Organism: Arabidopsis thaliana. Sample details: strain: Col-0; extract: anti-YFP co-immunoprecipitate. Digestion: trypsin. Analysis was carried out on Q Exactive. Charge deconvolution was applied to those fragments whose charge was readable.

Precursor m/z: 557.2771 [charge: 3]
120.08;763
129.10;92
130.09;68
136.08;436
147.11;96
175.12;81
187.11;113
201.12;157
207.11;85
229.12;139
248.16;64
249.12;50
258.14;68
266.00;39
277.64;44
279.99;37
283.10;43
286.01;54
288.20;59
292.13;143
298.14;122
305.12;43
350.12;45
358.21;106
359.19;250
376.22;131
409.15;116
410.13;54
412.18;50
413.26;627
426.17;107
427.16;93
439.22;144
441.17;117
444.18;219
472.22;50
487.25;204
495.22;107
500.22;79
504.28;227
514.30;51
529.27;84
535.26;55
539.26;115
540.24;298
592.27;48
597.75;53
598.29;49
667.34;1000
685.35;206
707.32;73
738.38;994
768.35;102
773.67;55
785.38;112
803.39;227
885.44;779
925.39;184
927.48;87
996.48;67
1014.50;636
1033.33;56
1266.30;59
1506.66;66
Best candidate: QGNSGIVEFAYQQTK (99%)
Modified residues: none
Elemental formula: C73H112N20O25
Theoretical neutral mass: 1668.8107 Da
Precursor error: -0.8 ppm
Share of listed intensity explained: 63%
Cleavages seen: 8 of 14
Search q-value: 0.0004
Residues the ladder does not order: Q1-G5, I6-E8
Peak assignments: 120.08 immonium F, 129.10 y1-H2O, 130.09 y1-NH3, 136.08 immonium Y, 147.11 y1, 201.12 int(VE-CO), 229.12 int(VE), 248.16 y2, 258.14 int(SGI), 283.10 b3-NH3, 292.13 int(YQ), 358.21 y3-H2O, 359.19 y3-NH3, 376.22 y3, 426.17 b5-H2O, 427.16 b5-NH3, 444.18 b5, 487.25 y4-NH3, 504.28 y4, 539.26 b6-H2O, 540.24 b6-NH3, 667.34 y5, 738.38 y6, 768.35 b8-NH3, 785.38 b8, 885.44 y7, 996.48 y8-H2O